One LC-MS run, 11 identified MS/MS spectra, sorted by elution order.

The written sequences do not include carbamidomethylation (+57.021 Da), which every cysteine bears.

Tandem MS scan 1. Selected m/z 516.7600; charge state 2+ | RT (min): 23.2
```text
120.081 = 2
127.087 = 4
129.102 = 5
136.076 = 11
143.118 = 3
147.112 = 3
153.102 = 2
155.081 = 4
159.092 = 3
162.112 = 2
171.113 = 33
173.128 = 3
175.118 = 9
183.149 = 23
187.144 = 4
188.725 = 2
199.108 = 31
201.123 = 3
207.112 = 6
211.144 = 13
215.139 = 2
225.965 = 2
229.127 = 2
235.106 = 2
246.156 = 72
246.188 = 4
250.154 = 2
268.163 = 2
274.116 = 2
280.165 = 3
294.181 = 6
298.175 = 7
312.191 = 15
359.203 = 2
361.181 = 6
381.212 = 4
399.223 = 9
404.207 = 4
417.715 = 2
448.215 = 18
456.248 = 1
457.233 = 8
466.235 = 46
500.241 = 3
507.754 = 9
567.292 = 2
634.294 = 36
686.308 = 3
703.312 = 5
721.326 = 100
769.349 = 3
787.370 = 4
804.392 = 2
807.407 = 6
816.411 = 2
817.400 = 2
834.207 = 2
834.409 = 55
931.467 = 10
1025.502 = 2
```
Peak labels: 175.118: y1+ +R, 246.156: y2+ +A, 361.181: y3+ +D, 448.215: y4+ +S, 634.294: y5+ +W, 721.326: y6+ +S, 834.409: y7+ +L, 931.467: y8+ +P, 466.235: y8++, 199.108: b2+ +TP, 312.191: b3+ +L, 399.223: b4+ +S, 229.127: y2-NH3+, 703.312: y6-H2O+, 457.233: y8-H2O++, 294.181: b3-H2O+, 381.212: b4-H2O+, 567.292: b5-H2O+, 769.349: b7-H2O+, 171.113: a2+, 507.754: precursor-H2O++, 173.128: internal LS-CO, 183.149: internal PL-CO, 201.123: internal LS, 211.144: internal PL, 274.116: internal SW, 280.165: internal PLS-H2O, 298.175: internal PLS, 159.092: immonium W
Sequence: TPLSWSDAR, almost certain

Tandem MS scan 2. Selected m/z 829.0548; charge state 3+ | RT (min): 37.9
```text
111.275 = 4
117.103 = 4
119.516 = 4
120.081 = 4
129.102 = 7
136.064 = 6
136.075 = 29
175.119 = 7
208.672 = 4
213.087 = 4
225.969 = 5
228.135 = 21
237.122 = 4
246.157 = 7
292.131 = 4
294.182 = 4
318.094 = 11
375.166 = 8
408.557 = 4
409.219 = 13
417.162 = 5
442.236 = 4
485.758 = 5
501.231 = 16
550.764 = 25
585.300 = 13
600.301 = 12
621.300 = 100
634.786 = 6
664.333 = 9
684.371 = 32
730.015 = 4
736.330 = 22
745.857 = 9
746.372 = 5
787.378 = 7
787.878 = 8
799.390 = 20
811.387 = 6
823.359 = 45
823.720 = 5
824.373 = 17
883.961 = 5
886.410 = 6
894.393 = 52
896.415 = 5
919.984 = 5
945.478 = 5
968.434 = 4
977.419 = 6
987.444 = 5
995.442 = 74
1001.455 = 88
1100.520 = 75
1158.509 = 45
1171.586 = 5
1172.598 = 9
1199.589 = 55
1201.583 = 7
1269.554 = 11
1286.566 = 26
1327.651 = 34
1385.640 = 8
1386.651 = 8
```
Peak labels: 175.119: y1+ +R, 246.157: y2+ +A, 409.219: y3+ +Y, 621.300: y5+ +PD, 736.330: y6+ +D, 823.359: y7+ +S, 894.393: y8+ +A, 995.442: y9+ +T, 1158.509: y10+ +Y, 1286.566: y11+ +Q, 1385.640: y12+ +V, 585.300: b5+, 684.371: b6+ +V, 799.390: b7+ +D, 1001.455: b9+ +SD, 501.231: b9++, 1100.520: b10+ +V, 550.764: b10++, 1199.589: b11+ +V, 600.301: b11++, 1327.651: b12+ +Q, 664.333: b12++, 745.857: b13++ +Y, 977.419: y9-H2O+, 1269.554: y11-NH3+, 634.786: y11-H2O++, 787.378: b14-H2O++, 787.878: b14-NH3++, 213.087: internal DP, 228.135: internal VQ, 292.131: internal QY, 318.094: internal DSD, 417.162: internal VDSD, 136.075: immonium Y, 1386.651: y12+ iso1
Sequence: REDLAVDSDVVQYTASDPDYAR, almost certain

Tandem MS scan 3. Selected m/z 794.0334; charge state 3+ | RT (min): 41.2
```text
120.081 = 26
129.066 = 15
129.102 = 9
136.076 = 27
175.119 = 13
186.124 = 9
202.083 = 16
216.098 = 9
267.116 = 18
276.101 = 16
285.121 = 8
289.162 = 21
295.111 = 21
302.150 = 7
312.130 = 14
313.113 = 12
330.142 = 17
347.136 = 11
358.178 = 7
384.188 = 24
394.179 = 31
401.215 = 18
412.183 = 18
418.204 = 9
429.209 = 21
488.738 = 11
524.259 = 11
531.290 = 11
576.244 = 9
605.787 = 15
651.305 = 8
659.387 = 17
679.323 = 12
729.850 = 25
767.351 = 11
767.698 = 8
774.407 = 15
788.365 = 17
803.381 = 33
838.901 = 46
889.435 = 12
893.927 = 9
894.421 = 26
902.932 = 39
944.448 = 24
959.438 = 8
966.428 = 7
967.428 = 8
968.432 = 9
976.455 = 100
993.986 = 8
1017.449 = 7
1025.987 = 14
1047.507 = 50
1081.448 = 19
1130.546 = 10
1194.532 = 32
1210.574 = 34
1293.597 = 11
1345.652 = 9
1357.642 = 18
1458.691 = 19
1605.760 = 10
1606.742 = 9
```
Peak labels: 175.119: y1+ +R, 289.162: y2+ +N, 418.204: y3+ +E, 531.290: y4+ +L, 659.387: y5+ +K, 774.407: y6+ +D, 889.435: y7+ +D, 488.738: y8++ +S, 1047.507: y9+ +A, 524.259: y9++, 1210.574: y10+ +Y, 605.787: y10++, 1357.642: y11+ +F, 679.323: y11++, 1458.691: y12+ +T, 729.850: y12++, 1605.760: y13+ +F, 803.381: y13++, 838.901: y14++ +A, 902.932: y15++ +Q, 1025.987: y17++ +VM[Oxidation], 129.066: b2+ +AG, 216.098: b3+ +S, 330.142: b4+ +N, 429.209: b5+ +V, 576.244: b6+ +M[Oxidation], 959.438: y8-NH3+, 893.927: y15-H2O++, 894.421: y15-NH3++, 993.986: y17-CH4SO++, 312.130: b4-H2O+, 313.113: b4-NH3+, 412.183: b5-NH3+, 401.215: a5+, 788.365: precursor-NH3+++, 202.083: internal SN, 276.101: internal M[Oxidation]Q, 347.136: internal M[Oxidation]QA, 120.081: immonium F, 136.076: immonium Y
Sequence: AGSNVM[Oxidation]QAFTFYASDDKLENR, almost certain
Likely interfering peptide: M[Oxidation]FVLDEADEM[Oxidation]LSR, 2+, precursor 794.36. Ions: 295.111: b2+, 394.179: b3+, 1081.448: y9+, 1194.532: y10+, 1293.597: y11+

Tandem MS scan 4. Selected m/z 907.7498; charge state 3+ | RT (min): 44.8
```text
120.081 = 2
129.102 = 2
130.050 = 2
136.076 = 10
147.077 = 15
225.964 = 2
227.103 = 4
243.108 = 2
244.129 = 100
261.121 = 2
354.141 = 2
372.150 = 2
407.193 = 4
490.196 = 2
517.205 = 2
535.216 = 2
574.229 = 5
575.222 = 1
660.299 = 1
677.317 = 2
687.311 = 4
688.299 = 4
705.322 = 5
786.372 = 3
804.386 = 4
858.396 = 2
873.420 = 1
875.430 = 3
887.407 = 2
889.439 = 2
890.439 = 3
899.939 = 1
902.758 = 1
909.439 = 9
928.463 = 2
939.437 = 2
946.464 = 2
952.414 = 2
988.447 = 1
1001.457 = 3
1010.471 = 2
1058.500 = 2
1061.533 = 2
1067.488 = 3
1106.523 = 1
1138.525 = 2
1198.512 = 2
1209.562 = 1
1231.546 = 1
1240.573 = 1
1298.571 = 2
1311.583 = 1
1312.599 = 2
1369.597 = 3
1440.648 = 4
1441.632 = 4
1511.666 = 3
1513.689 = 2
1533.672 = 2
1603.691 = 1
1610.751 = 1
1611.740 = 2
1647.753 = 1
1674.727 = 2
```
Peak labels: 147.077: y1+ +Q, 244.129: y2+ +P, 407.193: y3+ +Y, 372.150: b4+, 535.216: b5+ +Y, 705.322: b7+ +GL, 804.386: b8+ +V, 875.430: b9+ +A, 946.464: b10+ +A, 1001.457: b21++, 130.050: y1-NH3+, 227.103: y2-NH3+, 354.141: b4-H2O+, 517.205: b5-H2O+, 574.229: b6-H2O+, 687.311: b7-H2O+, 688.299: b7-NH3+, 786.372: b8-H2O+, 858.396: b9-NH3+, 928.463: b10-H2O+, 1231.546: b13-NH3+, 243.108: internal GGQ, 261.121: internal YP, 136.076: immonium Y
Sequence: EGGQYGLVAACAAGGQGHAM[Oxidation]VIEAYPQ, highly likely

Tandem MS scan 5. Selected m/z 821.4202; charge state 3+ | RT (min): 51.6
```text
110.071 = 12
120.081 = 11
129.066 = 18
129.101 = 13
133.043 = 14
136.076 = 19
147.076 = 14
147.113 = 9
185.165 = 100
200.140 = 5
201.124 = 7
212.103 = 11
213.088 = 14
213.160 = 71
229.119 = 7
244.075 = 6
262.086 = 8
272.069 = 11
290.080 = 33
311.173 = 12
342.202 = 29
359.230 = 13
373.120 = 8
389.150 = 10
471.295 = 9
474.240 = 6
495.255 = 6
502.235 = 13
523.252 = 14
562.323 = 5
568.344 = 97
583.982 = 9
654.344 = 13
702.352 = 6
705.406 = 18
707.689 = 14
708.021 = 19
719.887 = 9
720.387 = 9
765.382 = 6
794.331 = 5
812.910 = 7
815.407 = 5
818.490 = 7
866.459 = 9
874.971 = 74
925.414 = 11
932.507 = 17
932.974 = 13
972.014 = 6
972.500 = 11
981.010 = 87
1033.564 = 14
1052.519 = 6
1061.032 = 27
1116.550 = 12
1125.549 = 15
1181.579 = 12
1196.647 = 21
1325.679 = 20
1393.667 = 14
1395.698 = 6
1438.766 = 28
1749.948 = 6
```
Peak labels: 147.113: y1+ +K, 471.295: y4+ +PQV, 568.344: y5+ +P, 705.406: y6+ +H, 818.490: y7+ +I, 1033.564: y9+ +TN, 1196.647: y10+ +Y, 1325.679: y11+ +E, 1438.766: y12+ +L, 719.887: y12++, 874.971: y15++ +PNV, 981.010: y17++ +PD, 1061.032: y18++ +C, 707.689: y18+++, 1125.549: y19++ +E, 213.160: b2+ +IV, 342.202: b3+ +E, 502.235: b4+ +C, 925.414: b8+, 129.101: y1-H2O+, 654.344: y11-H2O++, 866.459: y15-NH3++, 972.014: y17-H2O++, 972.500: y17-NH3++, 1052.519: y18-NH3++, 1116.550: y19-H2O++, 185.165: a2+, 474.240: a4+, 815.407: precursor-H2O+++, 201.124: internal VE-CO, 212.103: internal PN, 213.088: internal PD, 229.119: internal VE, 262.086: internal EC-CO, 272.069: internal EC-H2O, 290.080: internal EC, 311.173: internal PNV, 373.120: internal CPD, 389.150: internal VEC, 523.252: internal PDPNV, 110.071: immonium H, 133.043: immonium C(cam), 136.076: immonium Y, 708.021: y18+++ iso1, 720.387: y12++ iso1
Sequence: IVECPDPNVLEYTNIHPPQVK, almost certain

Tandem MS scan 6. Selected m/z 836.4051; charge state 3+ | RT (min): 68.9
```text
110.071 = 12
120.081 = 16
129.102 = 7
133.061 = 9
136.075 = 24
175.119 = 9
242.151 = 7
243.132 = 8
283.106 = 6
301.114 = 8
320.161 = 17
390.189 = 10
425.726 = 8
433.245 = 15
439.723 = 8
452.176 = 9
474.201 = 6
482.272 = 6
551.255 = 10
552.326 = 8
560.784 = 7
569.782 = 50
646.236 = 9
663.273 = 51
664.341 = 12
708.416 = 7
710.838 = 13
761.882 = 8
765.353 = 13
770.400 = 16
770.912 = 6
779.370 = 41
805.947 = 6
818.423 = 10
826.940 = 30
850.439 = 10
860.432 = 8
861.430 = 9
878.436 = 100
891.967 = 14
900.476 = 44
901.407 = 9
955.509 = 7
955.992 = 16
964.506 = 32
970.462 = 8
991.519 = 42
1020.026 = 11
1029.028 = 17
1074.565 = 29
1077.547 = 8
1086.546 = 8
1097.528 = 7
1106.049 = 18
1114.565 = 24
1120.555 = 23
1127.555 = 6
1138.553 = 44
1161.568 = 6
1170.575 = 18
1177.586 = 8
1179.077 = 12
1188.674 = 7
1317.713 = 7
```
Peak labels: 175.119: y1+ +R, 970.462: y8+, 1138.553: y10+ +PA, 569.782: y10++, 320.161: b3+ +GVY, 433.245: b4+ +I, 1074.565: y10-CH4SO+, 1120.555: y10-H2O+, 560.784: y10-H2O++, 129.102: a2+, 120.081: immonium F, 136.075: immonium Y
Sequence: GVYIIGSCGFDSIPADM[Oxidation]GVLYTR, highly likely

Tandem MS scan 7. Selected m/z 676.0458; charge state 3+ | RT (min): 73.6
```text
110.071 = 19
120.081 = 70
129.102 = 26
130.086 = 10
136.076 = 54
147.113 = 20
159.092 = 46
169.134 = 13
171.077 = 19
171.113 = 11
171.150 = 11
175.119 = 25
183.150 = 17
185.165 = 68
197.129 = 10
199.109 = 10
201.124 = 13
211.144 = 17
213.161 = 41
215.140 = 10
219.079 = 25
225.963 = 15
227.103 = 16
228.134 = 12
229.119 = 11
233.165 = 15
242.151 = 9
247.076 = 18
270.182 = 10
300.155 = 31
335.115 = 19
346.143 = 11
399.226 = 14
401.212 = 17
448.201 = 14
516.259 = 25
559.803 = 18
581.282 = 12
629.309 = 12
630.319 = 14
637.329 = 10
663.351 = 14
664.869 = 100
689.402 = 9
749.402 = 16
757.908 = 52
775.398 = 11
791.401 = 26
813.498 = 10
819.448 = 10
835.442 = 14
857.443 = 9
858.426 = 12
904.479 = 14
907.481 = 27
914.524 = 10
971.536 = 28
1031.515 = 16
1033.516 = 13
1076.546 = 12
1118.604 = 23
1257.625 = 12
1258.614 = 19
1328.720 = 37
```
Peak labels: 175.119: y1+ +R, 401.212: y3+ +PE, 914.524: y8+, 971.536: y9+ +G, 1118.604: y10+ +F, 559.803: y10++, 1328.720: y12+ +PL, 664.869: y12++, 757.908: y13++ +W, 907.481: y16++ +GEL, 213.161: b2+ +VL, 270.182: b3+ +G, 399.226: b4+ +E, 749.402: y13-NH3++, 185.165: a2+, 171.113: internal LG, 183.150: internal PL-CO, 197.129: internal LT-H2O, 199.109: internal PE-CO, 211.144: internal PL, 215.140: internal LT, 227.103: internal PE, 228.134: internal NL, 300.155: internal LGE, 120.081: immonium F, 159.092: immonium W
Sequence: VLGELWPLFGGNLTKPER, almost certain

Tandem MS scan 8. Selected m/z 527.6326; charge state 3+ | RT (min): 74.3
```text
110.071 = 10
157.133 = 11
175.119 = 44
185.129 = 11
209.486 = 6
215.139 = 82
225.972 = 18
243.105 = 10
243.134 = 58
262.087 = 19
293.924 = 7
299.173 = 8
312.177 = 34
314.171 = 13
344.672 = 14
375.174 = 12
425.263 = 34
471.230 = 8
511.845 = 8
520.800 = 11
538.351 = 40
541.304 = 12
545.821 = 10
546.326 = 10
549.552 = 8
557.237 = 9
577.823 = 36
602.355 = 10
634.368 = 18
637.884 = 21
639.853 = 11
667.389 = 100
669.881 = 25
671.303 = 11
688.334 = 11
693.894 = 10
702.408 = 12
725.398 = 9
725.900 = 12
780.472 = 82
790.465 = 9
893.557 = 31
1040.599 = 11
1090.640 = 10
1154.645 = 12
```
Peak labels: 175.119: y1+ +R, 312.177: y2+ +H, 425.263: y3+ +I, 538.351: y4+ +I, 667.389: y5+ +E, 780.472: y6+ +L, 893.557: y7+ +L, 1040.599: y8+ +M[Oxidation], 520.800: y8++, 1154.645: y9+ +N, 577.823: y9++, 634.368: y10++ +L, 669.881: y11++ +A, 243.134: b2+ +IE, 314.171: b3+ +A, 541.304: b5+ +LN, 688.334: b6+ +M[Oxidation], 1090.640: y9-CH4SO+, 545.821: y9-CH4SO++, 637.884: y11-CH4SO++, 725.398: y12-H2O++, 725.900: y12-NH3++, 671.303: b6-NH3+, 215.139: a2+, 157.133: internal AL-CO, 185.129: internal AL, 262.087: internal NM[Oxidation], 299.173: internal ALN, 110.071: immonium H, 546.326: y9-CH4SO++ iso1
Sequence: IEALNM[Oxidation]LLEIIHR, almost certain

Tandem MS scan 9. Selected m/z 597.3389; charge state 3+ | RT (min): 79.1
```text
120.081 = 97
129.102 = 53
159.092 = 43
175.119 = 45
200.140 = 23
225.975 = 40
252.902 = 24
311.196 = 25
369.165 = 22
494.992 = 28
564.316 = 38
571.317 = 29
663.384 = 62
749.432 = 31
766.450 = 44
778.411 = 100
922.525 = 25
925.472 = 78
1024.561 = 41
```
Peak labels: 175.119: y1+ +R, 564.316: y4+ +EFL, 663.384: y5+ +V, 778.411: y6+ +D, 925.472: y7+ +F, 1024.561: y8+ +V, 766.450: b6+, 311.196: b5-NH3++, 749.432: b6-NH3+, 120.081: immonium F, 159.092: immonium W
Sequence: WKPLLQVFDVEFLR, highly likely

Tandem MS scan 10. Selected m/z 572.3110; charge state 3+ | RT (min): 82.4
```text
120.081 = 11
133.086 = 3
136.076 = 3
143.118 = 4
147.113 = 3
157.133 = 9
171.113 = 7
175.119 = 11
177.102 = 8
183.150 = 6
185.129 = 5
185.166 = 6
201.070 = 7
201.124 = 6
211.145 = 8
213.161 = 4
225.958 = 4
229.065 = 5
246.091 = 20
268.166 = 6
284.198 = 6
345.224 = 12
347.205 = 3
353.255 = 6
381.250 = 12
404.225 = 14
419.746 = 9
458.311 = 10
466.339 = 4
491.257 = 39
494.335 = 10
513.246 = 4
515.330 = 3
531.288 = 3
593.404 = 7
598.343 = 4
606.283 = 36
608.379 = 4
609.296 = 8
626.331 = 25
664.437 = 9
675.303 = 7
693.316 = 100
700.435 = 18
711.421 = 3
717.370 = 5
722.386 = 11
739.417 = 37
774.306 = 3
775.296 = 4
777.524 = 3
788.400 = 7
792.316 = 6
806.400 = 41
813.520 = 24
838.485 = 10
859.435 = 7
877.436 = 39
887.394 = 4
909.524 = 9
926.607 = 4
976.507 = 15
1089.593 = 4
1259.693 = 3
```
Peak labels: 175.119: y1+ +R, 347.205: y3+ +TA, 404.225: y4+ +G, 491.257: y5+ +S, 606.283: y6+ +D, 693.316: y7+ +S, 806.400: y8+ +L, 877.436: y9+ +A, 976.507: y10+ +V, 1089.593: y11+ +I, 1259.693: y13+ +GL, 246.091: b2+ +MN, 513.246: b5+ +PLG, 626.331: b6+ +L, 739.417: b7+ +I, 838.485: b8+ +V, 909.524: b9+ +A, 675.303: y7-H2O+, 229.065: b2-NH3+, 722.386: b7-NH3+, 711.421: a7+, 143.118: internal LG-CO, 157.133: internal AL-CO, 171.113: internal LG, 183.150: internal PL-CO, 185.129: internal AL, 185.166: internal IV-CO, 201.124: internal LS, 211.145: internal PL, 213.161: internal IV, 268.166: internal PLG, 284.198: internal LGL, 381.250: internal PLGL, 494.335: internal PLGLI, 593.404: internal PLGLIV
Sequence: MNPLGLIVALSDSGTAR, almost certain

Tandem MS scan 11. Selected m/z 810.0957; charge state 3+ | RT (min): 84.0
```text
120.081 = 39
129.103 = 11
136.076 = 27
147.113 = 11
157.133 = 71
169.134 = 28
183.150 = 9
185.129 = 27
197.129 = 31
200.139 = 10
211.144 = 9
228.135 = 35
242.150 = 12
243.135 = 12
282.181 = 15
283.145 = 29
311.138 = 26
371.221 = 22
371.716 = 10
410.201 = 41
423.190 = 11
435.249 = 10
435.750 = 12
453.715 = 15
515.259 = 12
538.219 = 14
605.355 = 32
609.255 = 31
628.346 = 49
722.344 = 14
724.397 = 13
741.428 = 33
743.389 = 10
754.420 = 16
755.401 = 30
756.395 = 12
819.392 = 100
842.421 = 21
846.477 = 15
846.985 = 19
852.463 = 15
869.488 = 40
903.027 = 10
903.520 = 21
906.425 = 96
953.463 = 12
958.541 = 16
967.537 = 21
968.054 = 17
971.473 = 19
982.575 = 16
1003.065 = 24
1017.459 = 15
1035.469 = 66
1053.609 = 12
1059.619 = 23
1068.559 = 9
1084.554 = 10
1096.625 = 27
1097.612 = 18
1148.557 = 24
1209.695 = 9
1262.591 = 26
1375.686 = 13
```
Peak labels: 147.113: y1+ +K, 423.190: y3+ +M[Oxidation]E, 538.219: y4+ +D, 609.255: y5+ +A, 722.344: y6+ +L, 819.392: y7+ +P, 410.201: y7++, 906.425: y8+ +S, 453.715: y8++, 1035.469: y9+ +E, 1148.557: y10+ +L, 1262.591: y11+ +N, 1375.686: y12+ +L, 185.129: b2+ +AI, 282.181: b3+ +P, 1053.609: b10+, 129.103: y1-H2O+, 842.421: y8-CH4SO+, 971.473: y9-CH4SO+, 1017.459: y9-H2O+, 1084.554: y10-CH4SO+, 157.133: a2+, 169.134: internal PV-CO, 183.150: internal IP-CO, 197.129: internal PV, 200.139: internal NL-CO, 211.144: internal IP, 228.135: internal NL, 242.150: internal LQ, 243.135: internal LE, 515.259: internal PVFGN, 628.346: internal PVFGNL, 120.081: immonium F
Sequence: AIPVFGNLLQLNLESPLADM[Oxidation]EK, almost certain

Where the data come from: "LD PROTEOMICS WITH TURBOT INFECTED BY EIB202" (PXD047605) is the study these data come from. The sample is from Scophthalmus maximus. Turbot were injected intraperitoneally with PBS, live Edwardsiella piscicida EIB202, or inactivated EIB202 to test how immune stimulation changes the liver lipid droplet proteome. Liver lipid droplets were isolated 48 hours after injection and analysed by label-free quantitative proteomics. Experimental condition: material: liver lipid droplets; time: 48 hours post-injection; treatment: PBS injection (control). The protein sample was treated with trypsin for digestion. The spectra come from Q Exactive HF, and fragmentation was by HCD.